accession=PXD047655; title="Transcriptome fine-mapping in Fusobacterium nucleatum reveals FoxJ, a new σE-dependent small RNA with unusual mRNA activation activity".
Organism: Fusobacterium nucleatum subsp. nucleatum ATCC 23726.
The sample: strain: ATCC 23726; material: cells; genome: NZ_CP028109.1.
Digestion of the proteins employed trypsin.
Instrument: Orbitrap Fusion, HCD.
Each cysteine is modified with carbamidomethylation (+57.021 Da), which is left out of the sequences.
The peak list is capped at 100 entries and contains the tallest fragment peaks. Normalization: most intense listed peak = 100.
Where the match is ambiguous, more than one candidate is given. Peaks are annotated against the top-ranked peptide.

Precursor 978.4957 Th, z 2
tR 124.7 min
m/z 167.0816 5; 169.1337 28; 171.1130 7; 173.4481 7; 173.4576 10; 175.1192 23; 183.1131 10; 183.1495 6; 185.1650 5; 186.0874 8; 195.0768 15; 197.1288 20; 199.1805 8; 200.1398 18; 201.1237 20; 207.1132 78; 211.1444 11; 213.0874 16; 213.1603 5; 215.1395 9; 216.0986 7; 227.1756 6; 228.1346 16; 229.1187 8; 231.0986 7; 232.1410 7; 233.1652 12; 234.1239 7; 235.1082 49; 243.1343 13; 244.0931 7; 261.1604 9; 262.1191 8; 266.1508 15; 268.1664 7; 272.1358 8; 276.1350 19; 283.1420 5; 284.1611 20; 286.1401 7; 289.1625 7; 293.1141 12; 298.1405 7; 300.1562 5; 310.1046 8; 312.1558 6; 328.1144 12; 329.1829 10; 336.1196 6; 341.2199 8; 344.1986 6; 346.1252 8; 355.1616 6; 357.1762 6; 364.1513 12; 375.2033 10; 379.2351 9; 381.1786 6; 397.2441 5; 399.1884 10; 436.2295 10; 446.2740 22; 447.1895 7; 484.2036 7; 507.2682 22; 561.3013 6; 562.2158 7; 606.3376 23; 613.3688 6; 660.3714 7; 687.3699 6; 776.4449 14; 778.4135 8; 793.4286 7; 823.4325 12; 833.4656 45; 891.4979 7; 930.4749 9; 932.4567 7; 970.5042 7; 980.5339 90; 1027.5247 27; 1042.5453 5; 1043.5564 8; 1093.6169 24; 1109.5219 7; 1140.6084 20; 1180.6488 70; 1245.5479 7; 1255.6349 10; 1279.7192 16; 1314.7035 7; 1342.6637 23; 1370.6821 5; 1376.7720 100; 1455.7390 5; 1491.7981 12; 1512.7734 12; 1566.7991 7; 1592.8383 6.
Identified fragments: 175.1192 -> y1+ +R; 289.1625 -> y2+ +N; 436.2295 -> y3+ +F; 507.2682 -> y4+ +A; 606.3376 -> y5+ +V; 776.4449 -> y7+ +GI; 833.4656 -> y8+ +G; 980.5339 -> y9+ +F; 1093.6169 -> y10+ +I; 1180.6488 -> y11+ +S; 1279.7192 -> y12+ +V; 1376.7720 -> y13+ +P; 1491.7981 -> y14+ +D; 1592.8383 -> y15+ +T; 235.1082 -> b2+ +AY; 364.1513 -> b3+ +E; 272.1358 -> y2-NH3+; 447.1895 -> b4-H2O+; 562.2158 -> b5-H2O+; 207.1132 -> a2+; 169.1337 -> internal PV-CO; 171.1130 -> internal GI; 183.1131 -> internal SI-H2O; 185.1650 -> internal IV-CO; 197.1288 -> internal PV; 201.1237 -> internal SI; 213.0874 -> internal DP; 213.1603 -> internal IV; 228.1346 -> internal GGI; 231.0986 -> internal ET; 233.1652 -> internal IF-CO; 234.1239 -> internal FN-CO; 261.1604 -> internal IF; 262.1191 -> internal FN; 266.1508 -> internal PVS-H2O; 284.1611 -> internal PVS; 293.1141 -> internal YE; 312.1558 -> internal DPV; 328.1144 -> internal ETD-H2O; 341.2199 -> internal GIVA; 346.1252 -> internal ETD; 375.2033 -> internal IFGG; 397.2441 -> internal PVSI; 399.1884 -> internal DPVS
Putative peptide: AYETDPVSIFGGIVAFNR 0.99
Modifications: none | Chemical formula: C90H134N22O27 | Error: -1.0 ppm | Bonds covered: 15 of 17 | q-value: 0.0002 | Protein: Bifunctional purine biosynthesis protein PurH (purH, Q8REV6) | Residues: 288-305 | Observed mass: 1954.977 Da